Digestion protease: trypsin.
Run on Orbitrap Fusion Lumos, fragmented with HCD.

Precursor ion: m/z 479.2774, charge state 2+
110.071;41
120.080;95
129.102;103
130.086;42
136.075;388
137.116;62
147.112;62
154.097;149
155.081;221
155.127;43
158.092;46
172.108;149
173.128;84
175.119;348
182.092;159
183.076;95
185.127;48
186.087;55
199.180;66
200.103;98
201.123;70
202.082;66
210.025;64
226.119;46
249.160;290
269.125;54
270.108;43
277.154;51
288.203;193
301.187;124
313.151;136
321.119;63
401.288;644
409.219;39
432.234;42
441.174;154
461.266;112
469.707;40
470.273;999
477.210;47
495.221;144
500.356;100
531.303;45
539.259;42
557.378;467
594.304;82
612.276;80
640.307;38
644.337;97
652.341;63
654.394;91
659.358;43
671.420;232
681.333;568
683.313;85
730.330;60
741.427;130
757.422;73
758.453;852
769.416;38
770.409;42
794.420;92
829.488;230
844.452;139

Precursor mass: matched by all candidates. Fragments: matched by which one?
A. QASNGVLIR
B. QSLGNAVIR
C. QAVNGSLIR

Candidate A, QASNGVLIR. The counts of b and y ions that match are 9 for A, 3 for B and 6 for C.

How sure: confident
Fragment matches: 175.119 is y1, 288.203 is y2, 401.288 is y3, 500.356 is y4, 557.378 is y5, 671.420 is y6, 758.453 is y7, 829.488 is y8, 200.103 is b2, 158.092 is y1-17, 654.394 is y6-17, 741.427 is y7-17, 182.092 is b2-18, 183.076 is b2-17, 269.125 is b3-18, 270.108 is b3-17, 441.174 is b5-17, 539.259 is b6-18, 652.341 is b7-18, 172.108 is a2, 470.273 is precursor-18(2+), 202.082 is SN internal